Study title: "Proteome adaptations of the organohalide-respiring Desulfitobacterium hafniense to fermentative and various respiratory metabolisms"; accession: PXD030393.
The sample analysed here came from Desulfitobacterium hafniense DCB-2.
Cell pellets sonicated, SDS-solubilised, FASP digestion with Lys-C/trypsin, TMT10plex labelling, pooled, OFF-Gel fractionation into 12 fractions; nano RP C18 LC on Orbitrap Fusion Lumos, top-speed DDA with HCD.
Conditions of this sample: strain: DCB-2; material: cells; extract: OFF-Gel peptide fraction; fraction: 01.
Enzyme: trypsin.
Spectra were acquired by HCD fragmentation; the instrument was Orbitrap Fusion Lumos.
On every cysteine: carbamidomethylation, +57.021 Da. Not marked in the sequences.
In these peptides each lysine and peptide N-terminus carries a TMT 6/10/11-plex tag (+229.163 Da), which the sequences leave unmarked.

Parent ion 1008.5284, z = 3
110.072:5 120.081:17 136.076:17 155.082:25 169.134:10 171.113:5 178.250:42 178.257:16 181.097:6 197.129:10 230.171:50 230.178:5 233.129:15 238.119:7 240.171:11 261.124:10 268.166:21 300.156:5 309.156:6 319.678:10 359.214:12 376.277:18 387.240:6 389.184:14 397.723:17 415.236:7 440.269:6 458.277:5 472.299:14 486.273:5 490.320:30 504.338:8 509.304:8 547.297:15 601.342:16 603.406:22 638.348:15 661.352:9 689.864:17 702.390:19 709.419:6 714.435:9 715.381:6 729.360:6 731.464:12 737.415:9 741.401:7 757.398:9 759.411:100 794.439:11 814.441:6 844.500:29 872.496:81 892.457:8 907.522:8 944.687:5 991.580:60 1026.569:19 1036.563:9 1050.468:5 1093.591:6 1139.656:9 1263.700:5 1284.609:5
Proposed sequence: ELETGIPGLFAAGDCSGQPYQLNK, 0.99
Modifications: only the fixed ones
Error: +5.2 ppm
Matched intensity: 66%
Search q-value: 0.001
Protein: Thioredoxin-disulfide reductase (Dhaf_2475, B8FU89)
Location: 248-271
Measured neutral mass: 3022.563 Da
Matched peaks:
* 120.081 = imm(F)
* 136.076 = imm(Y)
* 155.082 = int(PG)
* 171.113 = int(GI)
* 230.171 = whole tag
* 233.129 = int(PY-CO)
* 261.124 = int(PY)
* 268.166 = int(GIP)
* 359.214 = b1
* 376.277 = y1
* 389.184 = int(QPY)
* 415.236 = int(PGLF)
* 472.299 = b2
* 486.273 = int(PGLFA)
* 490.320 = y2
* 601.342 = b3
* 603.406 = y3
* 702.390 = b4
* 714.435 = y4-NH3
* 731.464 = y4
* 741.401 = b5-H2O
* 759.411 = b5
* 844.500 = a6
* 872.496 = b6
* 991.580 = y6
* 1026.569 = b8
* 1139.656 = b9
* 1263.700 = y9